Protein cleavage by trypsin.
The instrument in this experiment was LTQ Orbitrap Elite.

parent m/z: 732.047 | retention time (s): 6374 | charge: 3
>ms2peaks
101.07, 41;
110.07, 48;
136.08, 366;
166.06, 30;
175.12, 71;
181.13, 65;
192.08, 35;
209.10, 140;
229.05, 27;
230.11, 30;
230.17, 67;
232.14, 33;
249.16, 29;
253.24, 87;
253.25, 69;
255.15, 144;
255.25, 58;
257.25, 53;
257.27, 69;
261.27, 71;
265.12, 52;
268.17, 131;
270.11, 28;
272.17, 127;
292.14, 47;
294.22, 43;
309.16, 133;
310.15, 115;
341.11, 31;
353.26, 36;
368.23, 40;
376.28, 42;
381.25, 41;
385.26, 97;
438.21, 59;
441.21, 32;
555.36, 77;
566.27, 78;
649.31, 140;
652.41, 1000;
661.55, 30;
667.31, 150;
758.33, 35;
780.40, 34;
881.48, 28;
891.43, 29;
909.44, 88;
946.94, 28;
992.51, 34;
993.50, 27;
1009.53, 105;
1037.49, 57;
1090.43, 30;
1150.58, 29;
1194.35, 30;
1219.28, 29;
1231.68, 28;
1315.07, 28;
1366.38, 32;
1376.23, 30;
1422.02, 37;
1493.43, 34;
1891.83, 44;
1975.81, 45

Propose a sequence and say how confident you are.
  AHTQQTIEYIQNDPGILPR	0.99

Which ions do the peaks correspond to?
* 101.07 = immonium Q
* 110.07 = immonium H
* 136.08 = immonium Y
* 175.12 = y1
* 209.10 = b2
* 230.11 = int(TQ)
* 255.15 = y2-17
* 268.17 = int(PGI)
* 270.11 = int(DPG)
* 272.17 = y2
* 292.14 = b3-18
* 310.15 = b3
* 368.23 = y3-17
* 381.25 = int(PGIL)
* 385.26 = y3
* 438.21 = b4
* 555.36 = y5
* 566.27 = b5
* 649.31 = b6-18
* 652.41 = y6
* 667.31 = b6
* 780.40 = b7
* 881.48 = y8
* 891.43 = b8-18
* 909.44 = b8
* 992.51 = y9-17

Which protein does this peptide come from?
MICOS complex subunit (MGAL_10B004737, A0A8B6DVZ6), residues 78 to 96.

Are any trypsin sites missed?
Zero.

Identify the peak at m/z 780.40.
That peak, m/z 780.40, is b7: the first 7 residues (AHTQQTI), charge 1+.